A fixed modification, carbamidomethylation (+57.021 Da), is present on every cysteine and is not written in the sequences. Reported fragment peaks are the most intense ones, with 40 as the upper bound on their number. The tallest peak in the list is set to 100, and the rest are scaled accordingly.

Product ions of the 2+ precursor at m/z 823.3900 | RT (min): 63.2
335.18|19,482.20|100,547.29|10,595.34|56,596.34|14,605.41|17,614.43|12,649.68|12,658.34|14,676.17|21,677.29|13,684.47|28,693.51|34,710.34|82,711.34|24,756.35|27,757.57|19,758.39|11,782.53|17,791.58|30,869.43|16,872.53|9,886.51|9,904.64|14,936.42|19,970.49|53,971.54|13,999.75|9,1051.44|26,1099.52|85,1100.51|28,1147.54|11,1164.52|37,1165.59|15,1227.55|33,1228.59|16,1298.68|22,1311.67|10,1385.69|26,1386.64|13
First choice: LFSAQEM[Oxidation]IDIFCR
Match confidence: high, 99%
Modifications: oxidation on M7; Theoretical neutral mass: 1644.7640 Da; Precursor error: +0.9 ppm; From protein: phosphopyruvate hydratase (eno29, Q9LEK6); Position in protein: 323-335
Identified fragments: 335.18: y2, 482.20: y3, 547.29: b5, 595.34: y4, 596.34: y4 M+1, 605.41: y9-H2O^2, 614.43: y9^2, 658.34: b6-H2O, 684.47: y11-H2O^2, 693.51: y11^2, 710.34: y5, 711.34: y5 M+1, 936.42: b8, 970.49: y7, 971.54: y7 M+1, 1051.44: b9, 1099.52: y8, 1100.51: y8 M+1, 1147.54: b10-NH3, 1164.52: b10, 1165.59: b10 M+1, 1227.55: y9, 1228.59: y9 M+1, 1298.68: y10, 1311.67: b11, 1385.69: y11, 1386.64: y11 M+1

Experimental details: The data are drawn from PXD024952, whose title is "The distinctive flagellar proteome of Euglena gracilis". The biological material was derived from Euglena gracilis. Proteomic study of the flagella and pellicle of the photosynthetic protist Euglena gracilis. Isolated flagellar and pellicle fractions were each compared with whole cell lysate, three replicates each, to find proteins enriched in each fraction. Sample details: strain: Z1; medium: Hutner's medium; material: flagellar fraction. Digestion: trypsin. Note that the data were acquired on LTQ Orbitrap Velos with CID fragmentation. Fragment m/z values are accurate only to about 0.5.